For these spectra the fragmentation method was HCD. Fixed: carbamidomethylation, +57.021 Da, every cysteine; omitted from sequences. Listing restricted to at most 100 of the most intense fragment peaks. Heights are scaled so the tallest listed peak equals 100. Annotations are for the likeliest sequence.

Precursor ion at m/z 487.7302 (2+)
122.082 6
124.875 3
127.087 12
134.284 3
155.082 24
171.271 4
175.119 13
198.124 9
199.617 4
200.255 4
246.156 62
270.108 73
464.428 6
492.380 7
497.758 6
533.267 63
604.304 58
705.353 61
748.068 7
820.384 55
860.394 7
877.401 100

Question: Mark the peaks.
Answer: 175.12 [y1] | 246.16 [y2] | 533.27 [y5] | 604.30 [y6] | 705.35 [y7] | 820.38 [y8] | 877.40 [y9] | 155.08 [b2] | 270.11 [b3] | 127.09 [a2]

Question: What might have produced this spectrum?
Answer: {"PGDTASAEAR": "99%"}

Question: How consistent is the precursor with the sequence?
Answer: m/z (calc) = 487.7305; error = -0.7 ppm.

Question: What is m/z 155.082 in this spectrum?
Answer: Identity of m/z 155.082: b2 - the first 2 residues (PG), charge 1+.

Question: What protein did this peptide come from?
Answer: Zinc finger protein Aiolos (IKZF3, Q9UKT9), residues 233 to 242.